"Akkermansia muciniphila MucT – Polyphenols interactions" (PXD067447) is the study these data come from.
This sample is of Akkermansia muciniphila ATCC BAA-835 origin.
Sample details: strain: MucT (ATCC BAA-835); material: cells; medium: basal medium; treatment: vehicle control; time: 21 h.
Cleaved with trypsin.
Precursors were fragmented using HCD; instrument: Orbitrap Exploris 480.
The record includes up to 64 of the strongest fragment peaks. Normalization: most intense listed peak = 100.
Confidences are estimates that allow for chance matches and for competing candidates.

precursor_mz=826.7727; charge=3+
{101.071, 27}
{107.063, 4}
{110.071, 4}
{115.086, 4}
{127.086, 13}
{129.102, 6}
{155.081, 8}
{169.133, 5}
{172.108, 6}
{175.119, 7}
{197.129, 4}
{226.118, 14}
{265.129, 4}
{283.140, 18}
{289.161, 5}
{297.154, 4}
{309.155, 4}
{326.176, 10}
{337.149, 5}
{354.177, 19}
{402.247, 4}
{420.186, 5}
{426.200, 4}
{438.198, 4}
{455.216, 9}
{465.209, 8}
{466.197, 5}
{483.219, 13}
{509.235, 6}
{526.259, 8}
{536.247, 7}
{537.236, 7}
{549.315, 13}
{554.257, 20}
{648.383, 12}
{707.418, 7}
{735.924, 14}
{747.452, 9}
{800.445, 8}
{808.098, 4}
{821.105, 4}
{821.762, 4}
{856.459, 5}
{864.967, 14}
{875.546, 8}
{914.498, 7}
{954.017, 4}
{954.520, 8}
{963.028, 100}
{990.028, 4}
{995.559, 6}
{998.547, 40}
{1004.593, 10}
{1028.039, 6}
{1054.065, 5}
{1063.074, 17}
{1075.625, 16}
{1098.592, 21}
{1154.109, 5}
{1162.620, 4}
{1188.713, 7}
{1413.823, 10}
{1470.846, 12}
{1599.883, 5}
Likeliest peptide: GPQAEAPVEEGPQLAEKVVFINR 99%
Modified residues: none
Elemental formula: C110H176N30O35
Precursor mass error: +1.9 ppm
Protein match: Small ribosomal subunit protein uS5 (rpsE, A0A2N8I790)
Protein's organism: Akkermansia muciniphila
Measured neutral mass: 2477.296 Da
Peak labels: 963.028 = y17++ | 998.547 = y18++ | 101.071 = imm. Q | 1098.592 = y20++ | 554.257 = b6+ | 354.177 = b4+ | 283.140 = b3+ | 1063.074 = y19++ | 1075.625 = y9+ | 864.967 = y15++ | 735.924 = y13++ | 226.118 = PQ internal | 549.315 = y4+ | 483.219 = b5+ | 127.086 = a2+ | 648.383 = y5+ | 1470.846 = y13+ | 1413.823 = y12+ | 1004.593 = y8+ | 455.216 = PVEE internal | 747.452 = y6+ | 875.546 = y7+ | 155.081 = b2+ | 800.445 = y14++ | 954.520 = y17-NH3++ | 465.209 = b5-H2O+ | 526.259 = a6+ | 175.119 = y1+ | 914.498 = y16++ | 537.236 = b6-NH3+ | 1188.713 = y10+ | 536.247 = b6-H2O+ | 707.418 = y12++ | 169.133 = PV-CO internal | 289.161 = y2+ | 1054.065 = y19-H2O++ | 1154.109 = y21-NH3++ | 337.149 = b4-NH3+ | 466.197 = b5-NH3+ | 1599.883 = y14+ | 856.459 = y15-NH3++ | 990.028 = y18-NH3++ | 426.200 = PQAE internal | 954.017 = y17-H2O++ | 1162.620 = y21++ | 402.247 = y3+ | 265.129 = b3-H2O+ | 197.129 = PV internal | 297.154 = PQA internal